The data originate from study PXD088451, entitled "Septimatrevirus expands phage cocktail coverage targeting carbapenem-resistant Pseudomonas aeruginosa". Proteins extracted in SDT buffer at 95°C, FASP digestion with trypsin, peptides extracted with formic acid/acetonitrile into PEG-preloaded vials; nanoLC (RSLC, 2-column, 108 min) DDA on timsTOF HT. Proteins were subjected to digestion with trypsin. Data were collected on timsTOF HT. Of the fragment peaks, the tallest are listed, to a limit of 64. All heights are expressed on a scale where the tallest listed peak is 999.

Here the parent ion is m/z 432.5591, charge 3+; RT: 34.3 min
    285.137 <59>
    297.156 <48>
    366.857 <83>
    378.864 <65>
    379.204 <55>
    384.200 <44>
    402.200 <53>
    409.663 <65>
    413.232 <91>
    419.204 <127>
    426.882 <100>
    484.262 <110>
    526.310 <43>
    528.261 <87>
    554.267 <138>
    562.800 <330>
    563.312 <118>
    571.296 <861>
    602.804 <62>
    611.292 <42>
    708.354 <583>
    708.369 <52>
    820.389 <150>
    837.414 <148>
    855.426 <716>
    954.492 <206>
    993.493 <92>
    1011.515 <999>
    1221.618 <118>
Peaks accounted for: 1011.515 y(9), 571.296 y(5), 855.426 y(7), 708.354 y(6), 562.800 y(10)++, 954.492 y(8), 837.414 y(7)-H2O, 554.267 y(5)-NH3, 1221.618 y(11)-NH3, 484.262 y(4), 426.882 precursor-NH3+++, 285.137 int. FH
Proposed peptide: GNLGVFHSTAHR
Confidence: high, 99%
Alternatives: none
Modifications: none
Error: +1.9 ppm
Backbone bonds with an ion: 7 of 11
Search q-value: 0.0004